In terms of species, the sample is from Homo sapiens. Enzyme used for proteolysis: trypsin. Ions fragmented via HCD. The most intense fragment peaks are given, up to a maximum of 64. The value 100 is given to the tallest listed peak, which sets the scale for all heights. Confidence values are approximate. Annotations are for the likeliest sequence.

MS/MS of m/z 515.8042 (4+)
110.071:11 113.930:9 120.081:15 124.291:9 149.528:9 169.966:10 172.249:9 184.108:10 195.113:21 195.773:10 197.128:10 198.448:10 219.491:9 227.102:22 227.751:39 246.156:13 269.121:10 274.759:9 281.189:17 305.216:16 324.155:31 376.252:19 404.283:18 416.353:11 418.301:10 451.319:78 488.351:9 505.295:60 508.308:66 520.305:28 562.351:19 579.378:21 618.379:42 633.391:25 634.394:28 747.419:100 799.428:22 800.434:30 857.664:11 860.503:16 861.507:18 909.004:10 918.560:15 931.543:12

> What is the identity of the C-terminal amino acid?
It is lysine (K).

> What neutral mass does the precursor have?
A neutral mass of 2059.188 Da follows from (m/z − 1.00728) × 4.

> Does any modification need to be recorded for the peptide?
Yes, modified as follows: a TMTpro tag on the N-terminus and a TMTpro tag on K13.

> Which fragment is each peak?
195.113	int(PP)
227.102	int(PE)
305.216	cleaved tag
324.155	int(PPE)
376.252	b1
451.319	y1
505.295	b2
508.308	y6^2
562.351	y2-17
579.378	y2
618.379	b3
747.419	b4
860.503	b5
918.560	y5
931.543	b6

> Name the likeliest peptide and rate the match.
[TMTpro]-AELEIANPPELQK[TMTpro]
How sure: 99%

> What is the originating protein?
Lysine-specific demethylase 3A (KDM3A, Q9Y4C1), residues 426 to 438.

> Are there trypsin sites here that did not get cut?
None present.

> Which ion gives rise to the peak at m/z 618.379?
m/z 618.379, ion b3, the first 3 residues (AEL), charge 1+.